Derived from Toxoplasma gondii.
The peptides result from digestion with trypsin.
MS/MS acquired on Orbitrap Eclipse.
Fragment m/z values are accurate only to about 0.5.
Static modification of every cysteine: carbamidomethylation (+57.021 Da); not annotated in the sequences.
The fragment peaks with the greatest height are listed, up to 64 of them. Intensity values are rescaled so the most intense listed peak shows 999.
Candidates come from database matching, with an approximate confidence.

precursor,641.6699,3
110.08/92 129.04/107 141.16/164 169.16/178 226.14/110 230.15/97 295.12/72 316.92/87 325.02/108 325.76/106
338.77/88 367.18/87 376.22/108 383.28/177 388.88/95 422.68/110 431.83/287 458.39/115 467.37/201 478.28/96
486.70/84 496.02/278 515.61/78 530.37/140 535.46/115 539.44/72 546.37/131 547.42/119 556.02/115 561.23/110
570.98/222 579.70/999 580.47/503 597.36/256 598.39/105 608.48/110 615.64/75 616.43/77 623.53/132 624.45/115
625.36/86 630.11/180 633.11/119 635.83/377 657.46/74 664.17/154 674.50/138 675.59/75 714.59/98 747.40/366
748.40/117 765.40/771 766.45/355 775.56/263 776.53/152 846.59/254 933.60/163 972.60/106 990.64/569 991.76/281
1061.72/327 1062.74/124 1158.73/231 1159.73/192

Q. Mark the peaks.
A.
110.08: imm H
230.15: a3
376.22: y3
383.28: b8²⁺
431.83: b9²⁺
458.39: y4-NH3 or b10-H2O²⁺
467.37: b10²⁺ or y9²⁺
478.28: b5-H2O
496.02: y10²⁺ or b11²⁺
530.37: b12-H2O²⁺
539.44: b12²⁺
546.37: y5
579.70: y12²⁺
597.36: b6
598.39: b6 iso1
615.64: y13²⁺
616.43: b14-H2O²⁺
635.83: parent-H2O³⁺
657.46: y6-NH3
664.17: y14²⁺
674.50: y6
675.59: y6 iso1
714.59: y15²⁺
747.40: b8-H2O
748.40: b8-H2O iso1
765.40: b8
766.45: b8 iso1
775.56: y7
776.53: y7 iso1
846.59: y8
933.60: y9
972.60: y10-H2O or b11-H2O
990.64: y10
991.76: y10 iso1
1061.72: y11
1062.74: y11 iso1
1158.73: y12
1159.73: y12 iso1

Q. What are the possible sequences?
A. {"EAGHTTPAPAGSATQAVTKK": "very high"}